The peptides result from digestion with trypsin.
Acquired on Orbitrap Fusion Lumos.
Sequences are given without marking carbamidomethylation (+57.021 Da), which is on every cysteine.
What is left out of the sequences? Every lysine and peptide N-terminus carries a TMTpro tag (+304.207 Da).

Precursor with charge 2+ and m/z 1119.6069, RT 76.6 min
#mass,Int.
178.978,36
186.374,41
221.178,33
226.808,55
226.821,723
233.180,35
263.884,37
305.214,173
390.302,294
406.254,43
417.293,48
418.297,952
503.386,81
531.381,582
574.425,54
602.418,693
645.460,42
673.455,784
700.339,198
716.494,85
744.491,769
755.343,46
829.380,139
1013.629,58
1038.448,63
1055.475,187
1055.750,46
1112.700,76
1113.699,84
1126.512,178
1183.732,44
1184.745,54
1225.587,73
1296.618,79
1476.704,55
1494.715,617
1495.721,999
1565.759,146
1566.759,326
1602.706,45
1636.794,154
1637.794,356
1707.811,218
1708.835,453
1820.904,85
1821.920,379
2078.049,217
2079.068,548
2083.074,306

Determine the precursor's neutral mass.
From (m/z − 1.00728) × 2 we get 2237.199 Da.

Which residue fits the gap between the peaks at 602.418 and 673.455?
A residue mass of 71.037, that of alanine (A), matches the observed gap of 71.037.

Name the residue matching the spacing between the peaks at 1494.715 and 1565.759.
Peak-to-peak difference 71.044; matches alanine (A), residue mass 71.037.

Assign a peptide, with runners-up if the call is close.
LIAAAPTAVAPEESGFYAR
Confidence in the match: high
Runners-up: none found

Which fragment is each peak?
- y_14+i, 1495.721
- b_1, 418.297
- b_4, 673.455
- b_5, 744.491
- b_3, 602.418
- y_14, 1494.715
- b_2, 531.381
- a_1, 390.302
- y_6, 700.339
- y_9, 1055.475
- y_10, 1126.512
- cleaved tag, 305.214
- y_16, 1636.794
- y_15, 1565.759
- y_7, 829.380
- y_18, 1820.904
- a_5, 716.494
- b_9+i, 1113.699
- a_2, 503.386
- y_12, 1296.618
- b_9, 1112.700
- y_11, 1225.587
- y_9-17, 1038.448
- b_8, 1013.629
- y_14-18, 1476.704
- a_3, 574.425
- b_10+i, 1184.745
- b_10, 1183.732
- a_4, 645.460

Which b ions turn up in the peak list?
b1, b2, b3, b4, b5, b8, b9 and b10.

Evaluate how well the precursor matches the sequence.
Theory gives m/z 1119.6081; the error is then -1.1 ppm.